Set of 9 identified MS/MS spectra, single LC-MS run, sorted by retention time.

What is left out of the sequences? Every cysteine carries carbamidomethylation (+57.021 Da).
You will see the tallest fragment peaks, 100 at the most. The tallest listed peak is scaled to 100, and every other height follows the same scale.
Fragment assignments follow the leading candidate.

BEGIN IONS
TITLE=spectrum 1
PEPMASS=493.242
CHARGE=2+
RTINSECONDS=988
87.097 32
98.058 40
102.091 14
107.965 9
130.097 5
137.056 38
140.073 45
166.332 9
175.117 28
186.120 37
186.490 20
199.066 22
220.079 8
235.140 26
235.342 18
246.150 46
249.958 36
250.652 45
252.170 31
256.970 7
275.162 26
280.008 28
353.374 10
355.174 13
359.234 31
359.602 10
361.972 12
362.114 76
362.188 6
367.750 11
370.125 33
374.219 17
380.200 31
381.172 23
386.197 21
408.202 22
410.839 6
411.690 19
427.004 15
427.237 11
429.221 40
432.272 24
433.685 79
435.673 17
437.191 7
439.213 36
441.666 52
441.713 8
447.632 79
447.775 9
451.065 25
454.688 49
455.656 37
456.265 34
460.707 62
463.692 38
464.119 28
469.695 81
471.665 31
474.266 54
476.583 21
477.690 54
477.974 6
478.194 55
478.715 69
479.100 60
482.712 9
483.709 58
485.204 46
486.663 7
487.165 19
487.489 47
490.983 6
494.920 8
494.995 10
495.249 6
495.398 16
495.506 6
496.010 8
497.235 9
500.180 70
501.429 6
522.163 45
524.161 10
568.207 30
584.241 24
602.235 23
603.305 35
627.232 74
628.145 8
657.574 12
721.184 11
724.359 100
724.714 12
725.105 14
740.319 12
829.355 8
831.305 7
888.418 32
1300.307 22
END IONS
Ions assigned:
175.117 → y1+ +R
246.150 → y2+ +A
359.234 → y3+ +L
474.266 → y4+ +D
603.305 → y5+ +E
380.200 → y6++ +R
627.232 → b5+
740.319 → b6+ +L
456.265 → y4-H2O+
199.066 → a2+
355.174 → a3+
What it could be:
1) [-17.0265]-QDREDLAR	probable
Modifications: cyclisation to pyroglutamate on the N-terminus
Matched intensity: 14%

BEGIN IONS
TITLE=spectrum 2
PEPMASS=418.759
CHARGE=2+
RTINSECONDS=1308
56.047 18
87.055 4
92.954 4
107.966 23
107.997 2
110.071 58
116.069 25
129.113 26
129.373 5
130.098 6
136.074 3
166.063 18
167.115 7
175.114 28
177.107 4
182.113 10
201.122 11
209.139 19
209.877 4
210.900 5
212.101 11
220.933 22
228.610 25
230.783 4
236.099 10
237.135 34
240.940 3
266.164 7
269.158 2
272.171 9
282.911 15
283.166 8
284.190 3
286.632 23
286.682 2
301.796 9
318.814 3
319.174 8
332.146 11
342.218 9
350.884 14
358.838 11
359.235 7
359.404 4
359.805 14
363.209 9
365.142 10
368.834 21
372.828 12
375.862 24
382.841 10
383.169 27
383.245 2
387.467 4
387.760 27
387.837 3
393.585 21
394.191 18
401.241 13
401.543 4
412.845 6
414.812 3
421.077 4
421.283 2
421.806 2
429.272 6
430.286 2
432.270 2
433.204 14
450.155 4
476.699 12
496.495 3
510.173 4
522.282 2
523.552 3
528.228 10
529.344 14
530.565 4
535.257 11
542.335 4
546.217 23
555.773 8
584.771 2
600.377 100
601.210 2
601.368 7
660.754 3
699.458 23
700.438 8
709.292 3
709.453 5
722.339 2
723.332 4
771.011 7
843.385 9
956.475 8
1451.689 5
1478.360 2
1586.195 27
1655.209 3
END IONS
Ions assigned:
359.235 → y3+ +LAR
529.344 → y5+ +AV
600.377 → y6+ +A
699.458 → y7+ +V
237.135 → b2+ +HV
342.218 → y3-NH3+
209.139 → a2+
110.071 → Imm-H
129.113 → Imm-R
What it could be:
1) HVAAVLAR	probable
Modifications: none
Matched intensity: 26%

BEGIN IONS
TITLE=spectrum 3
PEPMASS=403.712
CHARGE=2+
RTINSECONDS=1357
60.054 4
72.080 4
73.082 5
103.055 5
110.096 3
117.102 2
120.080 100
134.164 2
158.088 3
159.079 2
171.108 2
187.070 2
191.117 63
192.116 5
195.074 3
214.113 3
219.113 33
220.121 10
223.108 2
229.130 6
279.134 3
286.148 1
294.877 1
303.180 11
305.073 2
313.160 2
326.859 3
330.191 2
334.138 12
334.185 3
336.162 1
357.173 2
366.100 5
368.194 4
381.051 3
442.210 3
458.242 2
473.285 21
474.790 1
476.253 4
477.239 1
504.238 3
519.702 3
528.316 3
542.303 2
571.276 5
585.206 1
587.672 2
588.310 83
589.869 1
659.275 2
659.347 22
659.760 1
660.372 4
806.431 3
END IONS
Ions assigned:
303.180 → y3+ +GAR
473.285 → y5+ +AV
588.310 → y6+ +D
659.347 → y7+ +A
219.113 → b2+ +FA
334.138 → b3+ +D
504.238 → b5+ +AV
229.130 → y2-NH3+
286.148 → y3-NH3+
571.276 → y6-NH3+
191.117 → a2+
476.253 → a5+
187.070 → internal AD
72.080 → Imm-V
120.080 → Imm-F
What it could be:
1) FADAVGAR	probable
Modifications: none
Matched intensity: 77%

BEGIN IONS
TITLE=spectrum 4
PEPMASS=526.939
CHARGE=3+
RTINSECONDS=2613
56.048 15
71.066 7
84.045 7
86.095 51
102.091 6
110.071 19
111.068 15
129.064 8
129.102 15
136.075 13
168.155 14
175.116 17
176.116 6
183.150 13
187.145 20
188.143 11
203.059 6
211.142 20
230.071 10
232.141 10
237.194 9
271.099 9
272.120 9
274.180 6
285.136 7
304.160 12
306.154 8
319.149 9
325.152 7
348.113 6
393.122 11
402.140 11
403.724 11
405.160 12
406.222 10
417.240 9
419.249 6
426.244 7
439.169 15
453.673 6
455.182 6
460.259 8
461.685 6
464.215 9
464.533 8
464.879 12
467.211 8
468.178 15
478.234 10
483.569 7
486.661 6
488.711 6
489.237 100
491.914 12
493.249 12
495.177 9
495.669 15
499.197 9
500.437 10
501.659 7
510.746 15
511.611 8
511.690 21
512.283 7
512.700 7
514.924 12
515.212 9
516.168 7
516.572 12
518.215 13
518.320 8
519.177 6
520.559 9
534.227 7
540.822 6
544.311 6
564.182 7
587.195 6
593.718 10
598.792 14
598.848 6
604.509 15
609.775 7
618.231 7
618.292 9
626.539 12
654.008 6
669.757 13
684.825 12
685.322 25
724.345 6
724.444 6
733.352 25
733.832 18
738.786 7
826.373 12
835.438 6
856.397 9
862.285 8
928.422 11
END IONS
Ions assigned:
175.116 → y1+ +R
232.141 → y2+ +G
826.373 → y8+
464.215 → y9++ +T
684.825 → y14++
733.352 → y15++ +P
489.237 → y15+++
211.142 → b2+ +LP
724.345 → y15-H2O++
183.150 → a2+
84.045 → Imm-E-H2O
86.095 → Imm-L/I
110.071 → Imm-H
What it could be:
1) LPGDGVITGHGEVDGR	probable
Modifications: none
Matched intensity: 26%

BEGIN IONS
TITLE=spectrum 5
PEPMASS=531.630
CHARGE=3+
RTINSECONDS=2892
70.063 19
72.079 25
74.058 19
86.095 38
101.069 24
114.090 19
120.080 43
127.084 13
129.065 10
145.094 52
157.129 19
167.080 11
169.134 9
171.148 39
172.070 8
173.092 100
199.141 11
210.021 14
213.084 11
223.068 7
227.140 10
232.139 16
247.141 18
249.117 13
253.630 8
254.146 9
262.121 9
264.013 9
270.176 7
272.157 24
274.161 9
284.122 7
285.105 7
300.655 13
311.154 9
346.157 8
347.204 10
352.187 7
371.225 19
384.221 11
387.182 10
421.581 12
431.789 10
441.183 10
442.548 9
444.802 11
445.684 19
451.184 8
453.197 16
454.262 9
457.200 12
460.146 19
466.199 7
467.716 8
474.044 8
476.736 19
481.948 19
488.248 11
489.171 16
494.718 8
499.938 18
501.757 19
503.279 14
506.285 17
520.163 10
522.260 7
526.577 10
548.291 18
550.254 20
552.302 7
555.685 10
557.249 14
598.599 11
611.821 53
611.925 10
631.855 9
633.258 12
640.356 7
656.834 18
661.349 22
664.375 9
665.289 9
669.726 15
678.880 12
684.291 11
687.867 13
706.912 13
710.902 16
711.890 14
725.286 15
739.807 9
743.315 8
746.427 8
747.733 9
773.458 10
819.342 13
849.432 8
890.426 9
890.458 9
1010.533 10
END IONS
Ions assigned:
74.058 → y1++ +K
503.279 → y5+
611.821 → y12++
661.349 → y13++ +V
710.902 → y14++ +V
173.092 → b2+ +TA
272.157 → b3+ +V
371.225 → b4+ +V
254.146 → b3-H2O+
145.094 → a2+
70.063 → Imm-P
72.079 → Imm-V
What it could be:
1) TAVVPDTHVAVAGVEK	probable
Modifications: none
Matched intensity: 25%

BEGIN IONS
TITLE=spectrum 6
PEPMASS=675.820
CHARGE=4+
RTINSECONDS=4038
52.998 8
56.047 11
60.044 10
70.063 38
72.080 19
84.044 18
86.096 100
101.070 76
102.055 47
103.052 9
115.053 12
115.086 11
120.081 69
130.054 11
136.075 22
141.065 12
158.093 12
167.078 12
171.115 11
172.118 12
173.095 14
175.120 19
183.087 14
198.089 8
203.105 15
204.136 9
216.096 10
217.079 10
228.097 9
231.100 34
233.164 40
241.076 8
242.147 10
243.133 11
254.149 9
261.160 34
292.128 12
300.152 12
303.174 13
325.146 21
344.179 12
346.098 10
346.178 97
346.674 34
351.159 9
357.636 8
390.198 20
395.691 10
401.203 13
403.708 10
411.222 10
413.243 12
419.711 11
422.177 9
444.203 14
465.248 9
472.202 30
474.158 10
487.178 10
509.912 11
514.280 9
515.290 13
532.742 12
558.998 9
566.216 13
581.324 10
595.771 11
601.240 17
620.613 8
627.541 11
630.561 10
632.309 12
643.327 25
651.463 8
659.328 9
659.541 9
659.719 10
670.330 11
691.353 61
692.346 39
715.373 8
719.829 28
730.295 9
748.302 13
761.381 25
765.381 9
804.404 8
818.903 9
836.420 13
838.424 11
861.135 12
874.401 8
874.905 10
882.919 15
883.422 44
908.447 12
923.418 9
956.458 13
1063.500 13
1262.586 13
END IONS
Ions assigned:
175.120 → y1+ +R
303.174 → y2+ +Q
691.353 → y5+ +PQY
346.178 → y5++
838.424 → y6+ +F
419.711 → y6++
719.829 → y12++
231.100 → b2+ +TE
344.179 → b3+ +L
401.203 → b4+ +G
514.280 → b5+ +I
643.327 → b6+ +E
1063.500 → b9+ +YQE
1262.586 → b11+ +AQ
158.093 → y1-NH3+
874.905 → y15-H2O++
203.105 → a2+
300.152 → internal ELG
472.202 → internal PSASE
60.044 → Imm-S
70.063 → Imm-P
84.044 → Imm-E-H2O
86.096 → Imm-L/I
101.070 → Imm-Q
102.055 → Imm-E
120.081 → Imm-F
136.075 → Imm-Y
What it could be:
1) TELGIEYQEAQPSASEEFPQYQR	secure
Modifications: none
Matched intensity: 46%

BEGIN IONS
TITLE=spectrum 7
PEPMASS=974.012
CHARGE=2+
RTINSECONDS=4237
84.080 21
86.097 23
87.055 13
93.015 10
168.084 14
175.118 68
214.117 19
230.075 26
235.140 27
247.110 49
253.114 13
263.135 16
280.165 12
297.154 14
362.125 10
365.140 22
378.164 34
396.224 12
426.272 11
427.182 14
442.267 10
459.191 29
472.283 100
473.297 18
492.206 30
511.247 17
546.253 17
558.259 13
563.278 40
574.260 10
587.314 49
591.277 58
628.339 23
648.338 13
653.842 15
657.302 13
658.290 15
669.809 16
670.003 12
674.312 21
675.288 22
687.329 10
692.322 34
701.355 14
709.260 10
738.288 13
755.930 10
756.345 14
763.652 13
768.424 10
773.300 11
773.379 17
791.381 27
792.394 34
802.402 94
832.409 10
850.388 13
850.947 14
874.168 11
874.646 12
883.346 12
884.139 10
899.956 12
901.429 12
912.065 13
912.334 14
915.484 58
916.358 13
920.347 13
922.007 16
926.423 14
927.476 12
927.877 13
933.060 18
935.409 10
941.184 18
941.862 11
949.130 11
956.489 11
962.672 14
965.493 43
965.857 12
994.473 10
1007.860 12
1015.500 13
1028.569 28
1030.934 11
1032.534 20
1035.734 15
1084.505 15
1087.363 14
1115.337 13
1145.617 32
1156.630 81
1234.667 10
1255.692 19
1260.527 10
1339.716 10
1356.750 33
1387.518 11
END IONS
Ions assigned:
175.118 → y1+ +R
472.283 → y4+ +PTV
587.314 → y5+ +D
701.355 → y6+ +N
802.402 → y7+ +T
915.484 → y8+ +I
1028.569 → y9+ +I
1156.630 → y10+ +Q
1255.692 → y11+ +V
1356.750 → y12+ +T
263.135 → b2+ +VY
378.164 → b3+ +D
492.206 → b4+ +N
591.277 → b5+ +V
692.322 → b6+ +T
791.381 → b7+ +V
1032.534 → b9+ +QI
1145.617 → b10+ +I
1339.716 → y12-NH3+
674.312 → b6-H2O+
675.288 → b6-NH3+
773.379 → b7-H2O+
901.429 → b8-H2O+
1015.500 → b9-NH3+
235.140 → a2+
563.278 → a5+
965.493 → p-NH3++
214.117 → internal NV
230.075 → internal DN
442.267 → internal TVQI
86.097 → Imm-L/I
87.055 → Imm-N
What it could be:
1) VYDNVTVQIITNDPTVR	secure
Modifications: none
Matched intensity: 53%

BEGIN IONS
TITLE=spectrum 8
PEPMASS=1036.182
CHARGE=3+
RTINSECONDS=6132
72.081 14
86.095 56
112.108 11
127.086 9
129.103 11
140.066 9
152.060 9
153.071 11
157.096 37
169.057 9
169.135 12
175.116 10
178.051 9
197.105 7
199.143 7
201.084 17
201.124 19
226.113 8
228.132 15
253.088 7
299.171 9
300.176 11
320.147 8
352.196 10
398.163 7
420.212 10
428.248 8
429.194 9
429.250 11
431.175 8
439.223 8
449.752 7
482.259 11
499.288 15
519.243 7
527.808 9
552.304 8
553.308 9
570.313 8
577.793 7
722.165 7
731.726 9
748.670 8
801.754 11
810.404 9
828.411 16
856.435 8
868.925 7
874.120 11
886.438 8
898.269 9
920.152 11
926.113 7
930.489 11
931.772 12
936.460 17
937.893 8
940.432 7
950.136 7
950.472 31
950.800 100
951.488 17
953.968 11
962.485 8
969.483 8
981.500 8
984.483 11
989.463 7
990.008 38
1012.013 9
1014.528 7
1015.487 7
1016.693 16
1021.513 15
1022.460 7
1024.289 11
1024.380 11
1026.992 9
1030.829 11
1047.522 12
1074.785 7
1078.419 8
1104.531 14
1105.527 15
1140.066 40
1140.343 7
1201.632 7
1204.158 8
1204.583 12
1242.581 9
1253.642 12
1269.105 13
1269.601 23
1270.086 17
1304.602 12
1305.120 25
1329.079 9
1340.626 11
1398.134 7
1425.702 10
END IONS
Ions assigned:
175.116 → y1+ +R
940.432 → y8+
577.793 → y10++ +TI
1253.642 → y11+ +V
990.008 → y18++
1047.522 → y19++ +D
1104.531 → y20++ +N
1140.066 → y21++ +A
1204.583 → y22++ +E
1269.105 → y23++ +E
1304.602 → y24++ +A
931.772 → y26+++ +NA
201.124 → b2+ +SL
428.248 → b4+ +IN
499.288 → b5+ +A
828.411 → b8+ +AEE
1425.702 → b14+
981.500 → y18-NH3++
482.259 → b5-NH3+
553.308 → b6-NH3+
810.404 → b8-H2O+
299.171 → internal INA
72.081 → Imm-V
86.095 → Imm-L/I
1269.601 → y23++ iso1
What it could be:
1) SLINAAEEANDPVTEDLAVTILADEEAHR	secure
Modifications: none
Matched intensity: 31%

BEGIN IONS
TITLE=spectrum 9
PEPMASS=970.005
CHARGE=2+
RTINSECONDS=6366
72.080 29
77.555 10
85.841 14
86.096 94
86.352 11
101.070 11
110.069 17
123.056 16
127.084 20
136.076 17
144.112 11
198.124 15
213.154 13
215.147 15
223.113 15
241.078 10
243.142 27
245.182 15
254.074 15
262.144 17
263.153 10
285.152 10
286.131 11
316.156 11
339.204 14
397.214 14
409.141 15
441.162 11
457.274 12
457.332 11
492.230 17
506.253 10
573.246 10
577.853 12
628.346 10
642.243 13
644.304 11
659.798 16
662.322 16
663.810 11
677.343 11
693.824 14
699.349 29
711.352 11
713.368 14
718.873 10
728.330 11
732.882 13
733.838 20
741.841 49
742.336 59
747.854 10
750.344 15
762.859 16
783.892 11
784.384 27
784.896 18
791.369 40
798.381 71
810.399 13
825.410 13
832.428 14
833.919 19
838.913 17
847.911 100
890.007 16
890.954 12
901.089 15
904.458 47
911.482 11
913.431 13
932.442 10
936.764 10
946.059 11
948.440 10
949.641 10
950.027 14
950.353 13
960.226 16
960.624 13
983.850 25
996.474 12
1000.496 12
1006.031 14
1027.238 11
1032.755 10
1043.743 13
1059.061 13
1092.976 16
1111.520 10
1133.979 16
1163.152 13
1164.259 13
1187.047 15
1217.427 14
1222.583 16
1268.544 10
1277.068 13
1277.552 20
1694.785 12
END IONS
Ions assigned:
245.182 → y2+ +IL
457.332 → y4+ +LV
699.349 → b7+
741.841 → b14++
798.381 → b15++ +L
847.911 → b16++ +V
904.458 → b17++ +I
838.913 → b16-H2O++
72.080 → Imm-V
86.096 → Imm-L/I
742.336 → b14++ iso1
What it could be:
1) GREAGLDPDAIEEELVIL	probable
Modifications: none
Matched intensity: 30%

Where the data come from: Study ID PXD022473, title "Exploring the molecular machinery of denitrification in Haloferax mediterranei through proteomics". The sample under study is from Haloferax mediterranei ATCC 33500. Conditions of this sample: strain: R-4 (ATCC 33500); material: membrane fraction (detergent micelles); genotype: wild type; treatment: anaerobic with 50 mM nitrate (denitrifying); time: 6 days anaerobic incubation; medium: 20% salt water with 0.5% yeast extract; extract: Triton X-100 solubilised membrane proteins; method: reversed-phase peptide LC, positive ESI QTOF, Auto MS/MS. Digested with trypsin. The experiment used CID for fragmentation.